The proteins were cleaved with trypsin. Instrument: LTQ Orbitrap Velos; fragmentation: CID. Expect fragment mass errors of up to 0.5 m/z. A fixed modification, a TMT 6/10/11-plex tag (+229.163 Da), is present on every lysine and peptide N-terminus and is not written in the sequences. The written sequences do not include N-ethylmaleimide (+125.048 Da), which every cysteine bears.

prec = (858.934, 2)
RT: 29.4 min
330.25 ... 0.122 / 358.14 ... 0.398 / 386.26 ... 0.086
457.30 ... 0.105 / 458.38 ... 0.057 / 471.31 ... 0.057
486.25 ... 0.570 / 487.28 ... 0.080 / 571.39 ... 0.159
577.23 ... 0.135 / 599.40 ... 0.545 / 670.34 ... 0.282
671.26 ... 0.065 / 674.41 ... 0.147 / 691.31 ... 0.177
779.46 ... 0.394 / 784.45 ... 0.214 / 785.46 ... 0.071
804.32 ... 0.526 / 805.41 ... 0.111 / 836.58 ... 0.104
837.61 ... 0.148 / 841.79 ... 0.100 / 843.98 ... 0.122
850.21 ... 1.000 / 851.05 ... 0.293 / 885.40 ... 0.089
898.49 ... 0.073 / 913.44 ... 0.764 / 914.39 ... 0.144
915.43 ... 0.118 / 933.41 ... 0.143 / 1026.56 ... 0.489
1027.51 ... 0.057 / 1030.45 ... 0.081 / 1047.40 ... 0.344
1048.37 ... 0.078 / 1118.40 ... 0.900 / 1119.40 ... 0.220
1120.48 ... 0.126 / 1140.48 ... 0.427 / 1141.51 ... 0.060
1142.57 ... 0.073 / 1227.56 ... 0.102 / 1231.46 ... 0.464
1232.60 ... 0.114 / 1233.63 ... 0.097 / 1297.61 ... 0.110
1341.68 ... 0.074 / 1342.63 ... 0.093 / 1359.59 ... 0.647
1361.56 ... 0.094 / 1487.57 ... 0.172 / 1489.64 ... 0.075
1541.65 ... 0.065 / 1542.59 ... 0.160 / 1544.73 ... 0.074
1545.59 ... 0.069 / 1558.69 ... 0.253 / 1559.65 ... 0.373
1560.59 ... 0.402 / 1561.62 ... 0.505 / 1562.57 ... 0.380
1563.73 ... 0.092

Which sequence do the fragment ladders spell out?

Neutral mass 1715.853 Da (precursor m/z 858.934, 2+).

y ladder as read from the C-terminus, with water plus a proton (19.018) as the base:
y(n) 577.23: +558.21 = an unassigned stretch
y(n) 691.31: +114.08 = N
y(n) 804.32: +113.01 = L/I
y(n) 933.41: +129.09 = E
y(n) 1047.40: +113.99 = N
y(n) 1118.40: +71.00 = A
y(n) 1231.46: +113.06 = L/I
y(n) 1359.59: +128.13 = Q
Beyond the last y ion, up to the whole peptide (MH+): 357.27 = Q with the terminal +229.16

b fragments, read from the N-terminus, starting with one proton (1.007):
b1 358.14: +357.13 = Q with the terminal +229.16
b2 486.25: +128.11 = Q
b3 599.40: +113.15 = L/I
b4 670.34: +70.94 = A
b5 784.45: +114.11 = N
b6 913.44: +128.99 = E
b7 1026.56: +113.12 = L/I
b8 1140.48: +113.92 = N
b9 1227.56: +87.08 = S
b11 1542.59: +315.03 = possibly C(+125.05) + S, or E + W (order not shown)
Subtracting water and the last b ion from MH+: 156.26 = R

Reading, N- to C-terminus: QQLANELNS<315.03>R (unresolved stretches are given as masses). I and L are not distinguished.

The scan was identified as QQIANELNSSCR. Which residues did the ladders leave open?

Gap 315.03 -> SC[Nethylmaleimide] (315.089)
Total: 1715.846 Da calculated, 1715.853 Da from the precursor.

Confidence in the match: very high, 99%
Marked peaks:
850.21	prec-18^2+
1118.40	y9
913.44	b6
1359.59	y11
486.25	b2
599.40	b3
804.32	y6
1026.56	b7
1231.46	y10
1140.48	b8
358.14	b1
1047.40	y8
670.34	b4
1119.40	y9 13C
784.45	b5
691.31	y5
1542.59	b11
571.39	a3
914.39	b6 13C
933.41	y7
577.23	y4
330.25	a1
1232.60	y10 13C
805.41	y6 13C
1297.61	b10-17
1227.56	b9
1342.63	y11-17
1030.45	y8-17
487.28	b2 13C
1048.37	y8 13C
1341.68	y11-18
785.46	b5 13C
671.26	b4 13C
1141.51	b8 13C
1027.51	b7 13C